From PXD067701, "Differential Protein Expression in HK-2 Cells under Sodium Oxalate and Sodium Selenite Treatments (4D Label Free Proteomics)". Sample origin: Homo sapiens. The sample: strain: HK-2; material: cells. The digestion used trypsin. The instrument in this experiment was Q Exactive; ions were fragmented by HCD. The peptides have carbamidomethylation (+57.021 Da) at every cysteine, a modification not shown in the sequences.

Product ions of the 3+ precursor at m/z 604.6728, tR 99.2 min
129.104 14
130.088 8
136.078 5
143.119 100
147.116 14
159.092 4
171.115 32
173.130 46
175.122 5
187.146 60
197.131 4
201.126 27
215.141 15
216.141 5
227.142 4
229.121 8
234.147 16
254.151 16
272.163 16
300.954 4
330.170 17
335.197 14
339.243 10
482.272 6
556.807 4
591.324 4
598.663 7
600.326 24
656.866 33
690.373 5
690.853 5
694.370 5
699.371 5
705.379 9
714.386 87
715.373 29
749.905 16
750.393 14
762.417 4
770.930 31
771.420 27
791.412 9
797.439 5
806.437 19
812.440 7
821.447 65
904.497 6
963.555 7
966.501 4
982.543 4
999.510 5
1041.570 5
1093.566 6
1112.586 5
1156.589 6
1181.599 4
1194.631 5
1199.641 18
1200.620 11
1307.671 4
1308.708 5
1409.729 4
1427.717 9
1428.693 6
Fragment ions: {"y1 +R": 175.122, "y6": 791.412, "y7 +I": 904.497, "y8 +H": 1041.570, "y9 +D": 1156.589, "y11^2 +QI": 699.371, "y12^2 +T": 749.905, "y13^2 +L": 806.437, "b2 +SI": 201.126, "b7": 771.420, "b12^2": 690.853, "y11-H2O^2": 690.373, "y13-H2O^2": 797.439, "a2": 173.130, "precursor-H2O^3": 598.663}
Candidate: SILTQIDHILMDKER
Certainty: 0.99
Modifications: none
Theoretical neutral mass: 1810.9611 Da
Precursor error: +19.5 ppm
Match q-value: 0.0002
Protein match: Protein AATF (AATF, Q9NY61)
Protein's organism: Homo sapiens
Precursor neutral mass: 1810.997 Da
Order not shown by the fragments: S1-I2, Q5-I6, L10-D12, K13-E14